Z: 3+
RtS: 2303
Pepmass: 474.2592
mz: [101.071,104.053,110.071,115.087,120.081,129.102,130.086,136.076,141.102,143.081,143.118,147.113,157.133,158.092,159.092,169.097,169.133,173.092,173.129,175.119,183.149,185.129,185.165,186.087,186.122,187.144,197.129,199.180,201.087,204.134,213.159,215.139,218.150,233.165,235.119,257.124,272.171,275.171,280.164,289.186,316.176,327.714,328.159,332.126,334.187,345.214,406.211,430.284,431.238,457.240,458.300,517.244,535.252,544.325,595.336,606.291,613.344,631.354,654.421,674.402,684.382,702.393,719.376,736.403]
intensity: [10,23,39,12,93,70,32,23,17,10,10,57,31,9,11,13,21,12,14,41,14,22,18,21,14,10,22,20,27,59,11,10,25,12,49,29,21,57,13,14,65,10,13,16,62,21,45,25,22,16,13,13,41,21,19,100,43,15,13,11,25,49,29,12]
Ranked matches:
- HPVPLSALAEMAGK (prob. 99%)
Modified residues: none; Monoisotopic mass: 1419.7544 Da; Protein match: Uncharacterized protein (PCOR1329_LOCUS69210, A0ABN9WSX1); Position in protein: 135-148
Annotated peaks:
- 104.053: immonium M
- 110.071: immonium H
- 129.102: y1-H2O
- 130.086: y1-NH3
- 147.113: y1
- 157.133: internal-AL-CO
- 169.133: internal-PV-CO
- 173.092: internal-AE-CO
- 185.129: internal-AL
- 186.122: y2-H2O
- 197.129: internal-PV
- 201.087: internal-AE
- 204.134: y2
- 235.119: b2
- 275.171: y3
- 332.126: internal-AEM
- 334.187: b3
- 406.211: y4
- 431.238: b4
- 517.244: y5-H2O
- 535.252: y5
- 544.325: b5
- 606.291: y6
- 613.344: b6-H2O
- 631.354: b6
- 674.402: a7
- 684.382: b7-H2O
- 702.393: b7
- 719.376: y7

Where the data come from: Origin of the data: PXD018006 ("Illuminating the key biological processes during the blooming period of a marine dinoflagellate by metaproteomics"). The biological source of the sample is Prorocentrum donghaiense. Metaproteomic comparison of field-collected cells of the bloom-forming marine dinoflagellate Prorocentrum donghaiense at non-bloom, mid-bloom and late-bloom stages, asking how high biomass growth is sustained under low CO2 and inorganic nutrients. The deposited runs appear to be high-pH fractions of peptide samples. Experimental condition: material: cells (field phytoplankton); setting: coastal sea, dinoflagellate bloom area; extract: tryptic peptides, high-pH reversed-phase fraction. The enzyme used for digestion was trypsin. Acquisition: HCD on Q Exactive HF.